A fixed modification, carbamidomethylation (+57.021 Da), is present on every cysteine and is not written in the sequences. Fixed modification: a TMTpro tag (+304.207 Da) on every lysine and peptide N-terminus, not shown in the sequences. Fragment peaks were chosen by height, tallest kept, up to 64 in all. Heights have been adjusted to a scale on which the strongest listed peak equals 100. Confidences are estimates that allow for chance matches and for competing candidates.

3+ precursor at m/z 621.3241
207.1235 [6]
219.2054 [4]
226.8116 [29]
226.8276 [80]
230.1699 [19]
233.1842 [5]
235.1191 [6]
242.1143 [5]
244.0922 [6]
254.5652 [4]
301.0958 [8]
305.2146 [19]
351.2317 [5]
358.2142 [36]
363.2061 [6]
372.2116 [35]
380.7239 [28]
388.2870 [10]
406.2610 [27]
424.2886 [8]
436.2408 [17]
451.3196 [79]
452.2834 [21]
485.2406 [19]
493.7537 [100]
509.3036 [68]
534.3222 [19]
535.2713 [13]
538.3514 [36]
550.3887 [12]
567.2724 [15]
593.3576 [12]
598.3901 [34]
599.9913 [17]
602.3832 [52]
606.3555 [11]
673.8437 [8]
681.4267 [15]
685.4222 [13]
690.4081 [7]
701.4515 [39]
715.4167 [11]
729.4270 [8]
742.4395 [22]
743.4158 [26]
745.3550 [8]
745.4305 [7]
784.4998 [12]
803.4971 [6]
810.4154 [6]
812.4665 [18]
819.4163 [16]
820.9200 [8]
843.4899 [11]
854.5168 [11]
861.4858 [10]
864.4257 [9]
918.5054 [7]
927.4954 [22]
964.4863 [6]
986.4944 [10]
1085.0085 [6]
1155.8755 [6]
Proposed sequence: FGPHQDM(+15.99)MFK [0.98]
Modified residues: oxidation on M7 | Mass error: -0.4 ppm | Matched intensity: 45% | Cleavages seen: 9 of 9 | Measured neutral mass: 1860.950 Da
Peak assignments:
207.1235 [6] <?>
219.2054 [4] <?>
226.8116 [29] <?>
226.8276 [80] <?>
230.1699 [19] <?>
233.1842 [5] <?>
235.1191 [6] <?>
242.1143 [5] <?>
244.0922 [6] <?>
254.5652 [4] <?>
301.0958 [8] <?>
305.2146 [19] <whole tag>
351.2317 [5] <?>
358.2142 [36] <?>
363.2061 [6] <b4-H2O++>
372.2116 [35] <b4++>
380.7239 [28] <?>
388.2870 [10] <?>
406.2610 [27] <?>
424.2886 [8] <a1>
436.2408 [17] <b5++>
451.3196 [79] <y1>
452.2834 [21] <b1>
485.2406 [19] <b6-NH3++>
493.7537 [100] <b6++>
509.3036 [68] <b2>
534.3222 [19] <?>
535.2713 [13] <?>
538.3514 [36] <?>
550.3887 [12] <?>
567.2724 [15] <b7++>
593.3576 [12] <?>
598.3901 [34] <y2>
599.9913 [17] <parent-CH4SO+++>
602.3832 [52] <?>
606.3555 [11] <b3>
673.8437 [8] <?>
681.4267 [15] <?>
685.4222 [13] <?>
690.4081 [7] <?>
701.4515 [39] <?>
715.4167 [11] <a4>
729.4270 [8] <y3>
742.4395 [22] <?>
743.4158 [26] <b4>
745.3550 [8] <?>
745.4305 [7] <?>
784.4998 [12] <?>
803.4971 [6] <?>
810.4154 [6] <?>
812.4665 [18] <y4-CH4SO>
819.4163 [16] <?>
820.9200 [8] <?>
843.4899 [11] <?>
854.5168 [11] <?>
861.4858 [10] <?>
864.4257 [9] <?>
918.5054 [7] <?>
927.4954 [22] <y5-CH4SO>
964.4863 [6] <?>
986.4944 [10] <b6>
1085.0085 [6] <?>
1155.8755 [6] <?>

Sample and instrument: Protease for the digest: trypsin. Spectra from Orbitrap Fusion Lumos.